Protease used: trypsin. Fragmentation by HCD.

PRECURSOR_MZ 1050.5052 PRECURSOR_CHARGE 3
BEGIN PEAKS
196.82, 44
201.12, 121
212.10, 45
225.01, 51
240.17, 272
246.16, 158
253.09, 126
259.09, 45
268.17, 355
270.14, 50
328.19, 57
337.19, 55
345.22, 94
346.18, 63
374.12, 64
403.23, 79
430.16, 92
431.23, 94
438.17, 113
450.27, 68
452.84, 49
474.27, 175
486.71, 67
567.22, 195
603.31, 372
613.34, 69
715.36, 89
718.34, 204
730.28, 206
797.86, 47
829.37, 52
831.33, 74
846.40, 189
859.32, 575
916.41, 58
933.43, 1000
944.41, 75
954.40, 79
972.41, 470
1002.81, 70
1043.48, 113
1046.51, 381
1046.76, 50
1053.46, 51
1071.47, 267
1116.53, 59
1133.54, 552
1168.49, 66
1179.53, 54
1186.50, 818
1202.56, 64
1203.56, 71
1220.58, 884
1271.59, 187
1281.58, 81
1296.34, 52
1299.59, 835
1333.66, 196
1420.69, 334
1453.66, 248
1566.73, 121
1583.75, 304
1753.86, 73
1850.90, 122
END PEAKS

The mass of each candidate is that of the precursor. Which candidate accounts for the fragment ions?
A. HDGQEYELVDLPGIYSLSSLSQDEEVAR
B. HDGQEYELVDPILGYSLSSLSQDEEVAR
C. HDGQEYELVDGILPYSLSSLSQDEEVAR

It's A: HDGQEYELVDLPGIYSLSSLSQDEEVAR. Matched b and y fragment ions: 28 for A, 25 for B and 24 for C.

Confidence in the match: 0.99
Peak annotations: internal-SL at 201.12; y(2) at 246.16; b(2) at 253.09; internal-EE at 259.09; internal-LPG at 268.17; internal-LVD at 328.19; y(3) at 345.22; internal-DEE at 374.12; b(7)++ at 430.16; internal-PGIY at 431.23; b(4) at 438.17; y(4) at 474.27; b(8)++ at 486.71; b(5) at 567.22; y(5) at 603.31; y(6) at 718.34; b(6) at 730.28; y(7)-NH3 at 829.37; a(7) at 831.33; y(7) at 846.40; b(7) at 859.32; y(8) at 933.43; a(8) at 944.41; b(8)-H2O at 954.40; b(8) at 972.41; a(9) at 1043.48; y(9) at 1046.51; b(9)-H2O at 1053.46; b(9) at 1071.47; y(10) at 1133.54; b(10)-H2O at 1168.49; b(10) at 1186.50; y(11)-H2O at 1202.56; y(11)-H2O iso1 at 1203.56; y(11) at 1220.58; a(11) at 1271.59; b(11)-H2O at 1281.58; b(11) at 1299.59; y(12) at 1333.66; y(13) at 1420.69; b(13) at 1453.66; b(14) at 1566.73; y(14) at 1583.75; y(16) at 1753.86; y(17) at 1850.90